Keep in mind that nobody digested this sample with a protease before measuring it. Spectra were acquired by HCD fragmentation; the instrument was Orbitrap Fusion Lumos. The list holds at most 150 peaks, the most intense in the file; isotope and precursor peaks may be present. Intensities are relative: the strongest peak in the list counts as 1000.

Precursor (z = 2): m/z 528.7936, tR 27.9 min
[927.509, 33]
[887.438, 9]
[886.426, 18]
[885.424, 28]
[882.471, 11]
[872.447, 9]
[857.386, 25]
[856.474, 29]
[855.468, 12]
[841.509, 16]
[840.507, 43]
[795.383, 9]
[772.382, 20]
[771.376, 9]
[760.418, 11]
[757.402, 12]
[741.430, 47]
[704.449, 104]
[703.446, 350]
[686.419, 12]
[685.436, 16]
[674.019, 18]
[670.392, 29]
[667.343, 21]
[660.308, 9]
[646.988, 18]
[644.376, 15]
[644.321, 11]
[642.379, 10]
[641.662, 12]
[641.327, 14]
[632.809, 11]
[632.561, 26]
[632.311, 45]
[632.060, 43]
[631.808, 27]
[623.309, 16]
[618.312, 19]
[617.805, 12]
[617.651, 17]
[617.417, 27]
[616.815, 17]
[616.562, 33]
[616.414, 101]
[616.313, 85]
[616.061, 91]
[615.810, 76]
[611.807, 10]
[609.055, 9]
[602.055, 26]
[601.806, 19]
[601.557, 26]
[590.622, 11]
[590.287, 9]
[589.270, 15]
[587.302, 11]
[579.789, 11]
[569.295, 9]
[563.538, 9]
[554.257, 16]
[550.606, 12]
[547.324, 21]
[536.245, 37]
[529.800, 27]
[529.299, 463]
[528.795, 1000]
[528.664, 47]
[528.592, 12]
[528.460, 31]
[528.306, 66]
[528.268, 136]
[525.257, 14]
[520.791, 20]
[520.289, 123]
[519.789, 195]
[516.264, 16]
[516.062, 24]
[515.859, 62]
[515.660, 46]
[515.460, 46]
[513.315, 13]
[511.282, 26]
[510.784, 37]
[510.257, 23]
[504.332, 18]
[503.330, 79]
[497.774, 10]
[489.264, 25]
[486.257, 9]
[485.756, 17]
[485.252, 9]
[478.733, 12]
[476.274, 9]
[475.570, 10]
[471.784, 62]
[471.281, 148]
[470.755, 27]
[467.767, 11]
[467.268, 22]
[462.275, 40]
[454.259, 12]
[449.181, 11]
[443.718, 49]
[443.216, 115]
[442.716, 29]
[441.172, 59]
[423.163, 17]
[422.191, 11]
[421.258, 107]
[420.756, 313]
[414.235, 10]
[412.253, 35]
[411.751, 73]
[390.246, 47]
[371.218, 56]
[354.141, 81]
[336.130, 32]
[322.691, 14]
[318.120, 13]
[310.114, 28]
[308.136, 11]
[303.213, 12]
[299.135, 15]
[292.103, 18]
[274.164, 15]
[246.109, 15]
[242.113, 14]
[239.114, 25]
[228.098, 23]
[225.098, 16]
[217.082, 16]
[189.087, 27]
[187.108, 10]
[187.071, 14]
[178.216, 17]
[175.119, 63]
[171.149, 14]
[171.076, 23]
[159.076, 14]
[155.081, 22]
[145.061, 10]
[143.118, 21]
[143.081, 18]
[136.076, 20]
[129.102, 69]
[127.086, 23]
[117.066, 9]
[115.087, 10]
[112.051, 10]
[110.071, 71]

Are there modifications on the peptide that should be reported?
No, there is none to report.

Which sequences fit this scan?
DTHSLLSKR (prob. 0.99)

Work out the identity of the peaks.
* 110.071 = Imm-H
* 175.119 = y1
* 189.087 = a2
* 217.082 = b2
* 225.098 = internal HS
* 239.114 = internal TH
* 303.213 = y2
* 336.130 = b3-H2O
* 354.141 = b3
* 390.246 = y3
* 411.751 = y7-H2O++
* 412.253 = y7-H2O++ 13C
* 420.756 = y7++
* 421.258 = y7++ 13C
* 423.163 = b4-H2O
* 441.172 = b4
* 462.275 = y8-H2O++
* 471.281 = y8++
* 471.784 = y8++ 13C
* 503.330 = y4
* 504.332 = y4 13C
* 519.789 = precursor-H2O++
* 520.289 = precursor-H2O++ 13C
* 520.791 = precursor-H2O++ 13C2
* 528.795 = precursor++
* 529.299 = precursor++ 13C
* 529.800 = precursor++ 13C2
* 536.245 = b5-H2O
* 554.257 = b5
* 616.414 = y5
* 617.417 = y5 13C
* 667.343 = b6
* 685.436 = y6-H2O
* 686.419 = y6-NH3
* 703.446 = y6
* 704.449 = y6 13C
* 840.507 = y7
* 841.509 = y7 13C
* 882.471 = b8

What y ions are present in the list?
y1, y2, y3, y4, y5, y6, y7 and y8.

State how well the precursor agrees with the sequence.
+0.3 ppm, based on a calculated m/z of 528.7935.

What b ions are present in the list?
b2, b3, b4, b5, b6 and b8.